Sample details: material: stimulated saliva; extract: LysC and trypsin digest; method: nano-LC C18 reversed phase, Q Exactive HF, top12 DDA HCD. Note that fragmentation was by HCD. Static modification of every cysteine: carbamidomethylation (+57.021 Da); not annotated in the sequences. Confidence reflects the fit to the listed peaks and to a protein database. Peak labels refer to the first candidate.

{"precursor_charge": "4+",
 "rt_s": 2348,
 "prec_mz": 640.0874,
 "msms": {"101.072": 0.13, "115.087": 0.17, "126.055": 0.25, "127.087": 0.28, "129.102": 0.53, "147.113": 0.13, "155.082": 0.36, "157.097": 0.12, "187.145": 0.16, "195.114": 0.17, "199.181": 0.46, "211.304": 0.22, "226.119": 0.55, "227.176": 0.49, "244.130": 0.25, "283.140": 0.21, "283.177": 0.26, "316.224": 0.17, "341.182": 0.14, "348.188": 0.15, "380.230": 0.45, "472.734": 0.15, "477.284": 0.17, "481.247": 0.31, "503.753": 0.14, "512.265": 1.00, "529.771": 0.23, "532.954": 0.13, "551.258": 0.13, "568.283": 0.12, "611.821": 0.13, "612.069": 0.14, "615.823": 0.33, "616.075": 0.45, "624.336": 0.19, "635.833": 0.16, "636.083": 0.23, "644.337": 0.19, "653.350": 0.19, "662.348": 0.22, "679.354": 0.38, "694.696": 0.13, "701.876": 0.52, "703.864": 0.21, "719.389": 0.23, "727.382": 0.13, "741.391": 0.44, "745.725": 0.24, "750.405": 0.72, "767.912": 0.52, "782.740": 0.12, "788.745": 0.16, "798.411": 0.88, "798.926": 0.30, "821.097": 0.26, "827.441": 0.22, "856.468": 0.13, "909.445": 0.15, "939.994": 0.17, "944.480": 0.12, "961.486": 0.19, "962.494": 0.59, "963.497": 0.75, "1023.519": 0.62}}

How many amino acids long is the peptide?
Residue count: 27.

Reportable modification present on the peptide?
Negative.

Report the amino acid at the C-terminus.
That is lysine (K).

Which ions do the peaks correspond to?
{"101.072": "Imm-Q", "127.087": "int GP-CO", "129.102": "y1-H2O", "147.113": "y1", "155.082": "int GP", "195.114": "b2", "226.119": "int PQ", "283.140": "int PQG", "283.177": "int PGK", "348.188": "y4", "380.230": "int PPGK", "472.734": "b10-NH3++", "477.284": "int PPPGK", "481.247": "b10++", "503.753": "y11-NH3++", "512.265": "y11++", "529.771": "b11++", "532.954": "y17+++", "551.258": "b6", "615.823": "y26++++", "616.075": "y26++++ 13C", "635.833": "prec-NH3++++", "636.083": "prec-NH3++++ 13C", "644.337": "y7", "653.350": "y14++", "679.354": "b7", "694.696": "b22+++", "701.876": "y15++", "703.864": "b15++", "741.391": "y8", "745.725": "y24+++", "750.405": "y16++", "767.912": "b16++", "798.411": "y9", "798.926": "y17++", "827.441": "y18++", "909.445": "y10-NH3", "939.994": "y20++", "961.486": "b10", "1023.519": "y11"}

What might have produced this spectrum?
PPQGGNKPQGPPPPGKPQGPPAQGGSK [confident, 99%]